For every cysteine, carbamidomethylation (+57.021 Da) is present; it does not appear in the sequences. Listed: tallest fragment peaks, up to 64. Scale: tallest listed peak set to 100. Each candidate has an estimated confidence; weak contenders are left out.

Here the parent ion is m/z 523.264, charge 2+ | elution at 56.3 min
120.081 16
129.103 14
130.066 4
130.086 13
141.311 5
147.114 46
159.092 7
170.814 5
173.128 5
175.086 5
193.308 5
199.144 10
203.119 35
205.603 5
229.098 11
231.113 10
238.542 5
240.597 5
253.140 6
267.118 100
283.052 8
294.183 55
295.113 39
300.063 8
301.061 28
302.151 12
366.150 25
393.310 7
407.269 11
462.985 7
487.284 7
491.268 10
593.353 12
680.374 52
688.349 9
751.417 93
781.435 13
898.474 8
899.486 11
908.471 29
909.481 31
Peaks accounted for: a2 267.12, y6 751.42, y2 294.18, y5 680.37, y1 147.11, b2 295.11, b3 366.15, Imm-F 120.08, y1-H2O 129.10, y1-NH3 130.09, b3-CH4SO 302.15, y4 593.35, y3 407.27, prec-CH4SO^2 491.27, b2-CH4SO 231.11, b6-CH4SO 688.35, Imm-W 159.09
Sequences that fit: {"M[Oxidation]FASWLFK": 0.99}
Modifications: oxidation on M1
Formula: C52H72N10O11S
Calculated mass: 1044.5103 Da
Species: Homo sapiens
Neutral mass: 1044.513 Da

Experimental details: The biological source of the sample is Homo sapiens. Digestion protease: trypsin. Fragmentation was carried out by HCD.